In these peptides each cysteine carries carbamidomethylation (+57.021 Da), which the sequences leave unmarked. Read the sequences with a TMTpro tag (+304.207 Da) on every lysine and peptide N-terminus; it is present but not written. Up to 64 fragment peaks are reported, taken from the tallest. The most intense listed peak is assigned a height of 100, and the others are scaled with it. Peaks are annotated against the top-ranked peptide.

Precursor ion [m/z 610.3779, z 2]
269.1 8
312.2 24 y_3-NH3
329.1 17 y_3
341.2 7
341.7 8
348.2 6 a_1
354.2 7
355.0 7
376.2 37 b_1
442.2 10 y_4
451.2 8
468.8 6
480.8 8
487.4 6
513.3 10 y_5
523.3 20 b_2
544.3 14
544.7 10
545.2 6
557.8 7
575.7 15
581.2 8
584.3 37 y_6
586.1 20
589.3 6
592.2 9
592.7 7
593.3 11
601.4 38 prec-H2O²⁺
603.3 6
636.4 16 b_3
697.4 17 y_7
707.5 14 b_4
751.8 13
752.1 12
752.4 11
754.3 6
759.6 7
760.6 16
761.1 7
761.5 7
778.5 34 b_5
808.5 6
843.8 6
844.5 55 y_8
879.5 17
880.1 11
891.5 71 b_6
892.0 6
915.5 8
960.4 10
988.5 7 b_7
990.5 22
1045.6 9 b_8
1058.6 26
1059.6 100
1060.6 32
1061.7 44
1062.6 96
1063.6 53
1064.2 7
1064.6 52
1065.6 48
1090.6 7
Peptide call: AFIAALPGR
Confidence: 99%
Theoretical neutral mass: 1218.7409 Da
Error: +0.3 ppm
Bond coverage: 8 of 8
Species: Streptomyces formicae
Neutral mass: 1218.741 Da
Order not fixed by the main ion series: none

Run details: Sample origin: Streptomyces formicae. Recorded for this sample: material: whole-cell biomass; medium: SFM agar; time: 5 days growth. The peptides come from proteins digested with trypsin. For these measurements the instrument was Orbitrap Eclipse and fragmentation was done by CID. Low-resolution MS/MS; allow 0.5 m/z on fragment masses.